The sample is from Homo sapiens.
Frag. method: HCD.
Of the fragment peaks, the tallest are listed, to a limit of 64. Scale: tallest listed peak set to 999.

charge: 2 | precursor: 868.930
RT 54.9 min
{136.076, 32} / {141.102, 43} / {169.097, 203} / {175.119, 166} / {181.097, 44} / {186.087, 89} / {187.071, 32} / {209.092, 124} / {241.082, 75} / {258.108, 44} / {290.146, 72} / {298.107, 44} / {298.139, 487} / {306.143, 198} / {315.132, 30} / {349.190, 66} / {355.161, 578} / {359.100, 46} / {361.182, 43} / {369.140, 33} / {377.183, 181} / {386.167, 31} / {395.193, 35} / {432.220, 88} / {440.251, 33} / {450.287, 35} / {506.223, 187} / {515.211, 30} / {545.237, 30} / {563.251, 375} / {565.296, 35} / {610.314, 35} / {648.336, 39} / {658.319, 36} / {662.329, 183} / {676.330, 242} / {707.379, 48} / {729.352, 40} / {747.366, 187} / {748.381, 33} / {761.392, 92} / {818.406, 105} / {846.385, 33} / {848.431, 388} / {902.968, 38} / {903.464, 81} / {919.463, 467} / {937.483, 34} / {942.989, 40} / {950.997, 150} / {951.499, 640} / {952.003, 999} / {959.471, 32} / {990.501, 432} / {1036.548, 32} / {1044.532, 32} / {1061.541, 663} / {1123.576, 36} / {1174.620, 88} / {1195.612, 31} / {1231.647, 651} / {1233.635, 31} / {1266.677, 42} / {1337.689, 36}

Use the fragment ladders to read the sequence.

The precursor is at m/z 868.930, its charge is 2+, and its neutral mass is 1735.845 Da.

y ions: C-terminus first, starting mass water plus a proton (19.018):
y1 175.119: +156.101 = R
y2 290.146: +115.027 = D
y3 361.182: +71.036 = A
y4 432.220: +71.038 = A
y6 662.329: +230.109 = tentatively E + T, or M + V, order unknown
y7 761.392: +99.063 = V
y8 848.431: +87.039 = S
y9 919.463: +71.032 = A
y10 990.501: +71.038 = A
y11 1061.541: +71.040 = A
y13 1231.647: +170.106 = tentatively A + V, or G + L/I, order unknown
What remains between the final y ion and the whole peptide (MH+)? 505.21 = residues not identified by this step

Start at 1.007 (a proton) and follow the b series from the N-terminus:
b2 209.092: +208.085 = tentatively A + H, order unknown
b3 306.143: +97.051 = P
b4 377.183: +71.040 = A
b5 506.223: +129.040 = E
b6 563.251: +57.028 = G
b7 676.330: +113.079 = L/I
b8 747.366: +71.036 = A
b9 818.406: +71.040 = A
b ion 1174.620: +356.214 = residues not identified by this step

From b 1174.620, y 662.329 and the neutral mass: 99.09 = V
From b 1174.620, y 432.220 and the neutral mass: 131.02 = M

Result: [gap 208.085]PAEGLAAASVVMAADR, incomplete where a mass is shown. L is written for L/I.

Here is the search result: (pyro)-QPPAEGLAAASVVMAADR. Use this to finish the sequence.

208.085 = (pyro)-QP (calculated 208.085)
Total: 1735.856 Da calculated, 1735.845 Da from the precursor.

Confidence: 0.90
Peak annotations: 141.102 = internal-PA-CO, 169.097 = internal-PA, 175.119 = y1+, 181.097 = a2+, 187.071 = internal-EG, 209.092 = b2+, 258.108 = internal-AEG, 290.146 = y2+, 298.139 = internal-PAE, 306.143 = b3+, 349.190 = a4+, 355.161 = internal-PAEG, 361.182 = y3+, 377.183 = b4+, 395.193 = internal-PPAE, 432.220 = y4+, 506.223 = b5+, 545.237 = b6-H2O+, 563.251 = b6+, 565.296 = internal-PPAEGL, 648.336 = a7+, 658.319 = b7-H2O+, 662.329 = y6+, 676.330 = b7+, 729.352 = b8-H2O+, 747.366 = b8+, 761.392 = y7+, 818.406 = b9+, 848.431 = y8+, 919.463 = y9+, 990.501 = y10+, 1061.541 = y11+, 1174.620 = b13+, 1231.647 = y13+